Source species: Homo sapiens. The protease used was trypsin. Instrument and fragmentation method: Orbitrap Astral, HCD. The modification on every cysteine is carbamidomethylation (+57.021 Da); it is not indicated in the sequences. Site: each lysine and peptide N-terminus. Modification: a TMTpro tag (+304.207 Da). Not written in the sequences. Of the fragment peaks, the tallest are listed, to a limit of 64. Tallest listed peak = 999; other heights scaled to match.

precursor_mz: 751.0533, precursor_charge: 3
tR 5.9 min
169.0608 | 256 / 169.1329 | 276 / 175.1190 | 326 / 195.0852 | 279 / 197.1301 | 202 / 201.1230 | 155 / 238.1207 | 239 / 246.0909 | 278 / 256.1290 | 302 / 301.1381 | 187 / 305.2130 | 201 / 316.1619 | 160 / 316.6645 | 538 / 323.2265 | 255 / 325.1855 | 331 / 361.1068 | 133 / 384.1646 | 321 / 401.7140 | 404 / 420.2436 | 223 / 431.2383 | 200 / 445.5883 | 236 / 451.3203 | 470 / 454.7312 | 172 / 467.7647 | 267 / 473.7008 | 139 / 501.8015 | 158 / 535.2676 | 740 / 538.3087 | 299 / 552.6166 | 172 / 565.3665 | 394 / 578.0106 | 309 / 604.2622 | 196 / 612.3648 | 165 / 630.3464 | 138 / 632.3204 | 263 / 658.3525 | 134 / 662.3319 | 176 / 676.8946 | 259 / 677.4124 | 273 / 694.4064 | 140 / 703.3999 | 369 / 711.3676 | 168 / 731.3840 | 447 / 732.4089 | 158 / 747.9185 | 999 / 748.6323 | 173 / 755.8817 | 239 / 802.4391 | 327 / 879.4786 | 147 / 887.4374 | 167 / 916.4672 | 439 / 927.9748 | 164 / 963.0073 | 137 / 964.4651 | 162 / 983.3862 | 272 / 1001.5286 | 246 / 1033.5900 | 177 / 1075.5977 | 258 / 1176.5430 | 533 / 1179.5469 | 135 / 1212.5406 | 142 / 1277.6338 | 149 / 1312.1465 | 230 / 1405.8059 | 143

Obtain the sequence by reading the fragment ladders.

Precursor neutral mass is 2250.138 Da (m/z 751.0533, charge state 3+).

For the y series, read from the C-terminus and start from water plus a proton (19.018):
y1 451.3203: +432.3025 = K(+304.21)
y2 565.3665: +114.0462 = N
y3 694.4064: +129.0399 = E
y5 879.4786: +185.0722 = a gap, perhaps A + N, or G + Q
y7 1075.5977: +196.1191 = a gap, perhaps P + V
Step from the last y ion to MH+: 1175.55 = a gap (residues unknown)

b series, read from the N-terminus, beginning at a proton (1.007):
b1 420.2436: +419.2363 = D with the terminal +304.21
b2 535.2676: +115.0240 = D
b3 632.3204: +97.0528 = P
b4 731.3840: +99.0636 = V
b5 802.4391: +71.0551 = A
b6 916.4672: +114.0281 = N
b8 1176.5430: +260.0758 = a gap, perhaps E + M

These singly charged ions give only part of the sequence: DDPVAN<gap 260.0758><gap 196.1191><gap 185.0722>ENK.

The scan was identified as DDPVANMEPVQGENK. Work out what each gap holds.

260.0758 Da is ME, whose residues add up to 260.083.
196.1191 Da is PV, whose residues add up to 196.121.
185.0722 Da is QG, whose residues add up to 185.080.
The peptide's calculated mass is 2250.145 Da.

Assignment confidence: 0.99
Ions assigned: 305.21 is cleaved tag; 325.19 is int. PVQ; 420.24 is b1; 431.24 is y5-H2O^2+; 451.32 is y1; 535.27 is b2; 538.31 is y7^2+; 565.37 is y2; 632.32 is b3; 694.41 is y3; 731.38 is b4; 802.44 is b5; 879.48 is y5; 916.47 is b6; 1075.60 is y7; 1176.54 is b8